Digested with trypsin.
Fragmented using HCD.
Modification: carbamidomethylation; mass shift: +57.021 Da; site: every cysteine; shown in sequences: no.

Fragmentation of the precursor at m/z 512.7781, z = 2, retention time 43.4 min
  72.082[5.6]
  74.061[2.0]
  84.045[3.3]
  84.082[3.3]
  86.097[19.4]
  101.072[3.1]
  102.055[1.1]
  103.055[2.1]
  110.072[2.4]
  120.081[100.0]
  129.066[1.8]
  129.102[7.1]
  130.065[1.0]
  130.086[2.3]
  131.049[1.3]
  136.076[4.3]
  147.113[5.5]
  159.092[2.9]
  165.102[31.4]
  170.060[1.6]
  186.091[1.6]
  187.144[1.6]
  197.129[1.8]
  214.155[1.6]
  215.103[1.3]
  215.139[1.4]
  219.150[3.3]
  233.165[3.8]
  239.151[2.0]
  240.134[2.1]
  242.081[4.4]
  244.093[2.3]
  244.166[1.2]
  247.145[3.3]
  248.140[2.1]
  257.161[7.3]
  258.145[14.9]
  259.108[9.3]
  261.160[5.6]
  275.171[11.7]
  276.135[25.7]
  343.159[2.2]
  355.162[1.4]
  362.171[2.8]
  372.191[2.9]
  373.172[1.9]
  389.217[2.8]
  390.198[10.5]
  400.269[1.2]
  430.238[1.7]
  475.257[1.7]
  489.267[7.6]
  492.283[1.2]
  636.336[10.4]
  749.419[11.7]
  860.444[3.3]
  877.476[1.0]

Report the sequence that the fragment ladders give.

Precursor neutral mass is 1023.542 Da (m/z 512.7781, charge state 2+).

y series | from C-terminus | start H2O + H+ (19.018):
y1 147.113: +128.095 = K
y2 275.171: +128.058 = Q
y3 390.198: +115.027 = D
y4 489.267: +99.069 = V
y5 636.336: +147.069 = F
y6 749.419: +113.083 = L/I
y7 877.476: +128.057 = Q
MH+ - last y ion: 147.07 = F

Series: b; read from: N-terminus; start: a proton (1.007):
b2 276.135: +275.128 = a gap, perhaps F + Q, or K + M(+15.99)
b3 389.217: +113.082 = L/I

With a calculated mass of 1023.539 Da, FQIFVDQK is the matched peptide. The steps do not tell L from I, so the letters chosen there are not shown by the ladders.

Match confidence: high
Explained peaks: imm V = 72.082, imm Q-NH3 = 84.045, imm K-NH3 = 84.082, imm L/I = 86.097, imm Q = 101.072, imm F = 120.081, y1-H2O = 129.102, y1-NH3 = 130.086, y1 = 147.113, int. VD = 215.103, int. FV-CO = 219.150, int. IF-CO = 233.165, int. DQ = 244.093, int. FV = 247.145, a2 = 248.140, y2-H2O = 257.161, y2-NH3 = 258.145, b2-NH3 = 259.108, int. IF = 261.160, y2 = 275.171, b2 = 276.135, int. VDQ = 343.159, int. FVD = 362.171, b3-NH3 = 372.191, y3-NH3 = 373.172, b3 = 389.217, y3 = 390.198, y7-H2O(2+) = 430.238, int. IFVD = 475.257, y4 = 489.267, y5 = 636.336, y6 = 749.419, y7 = 877.476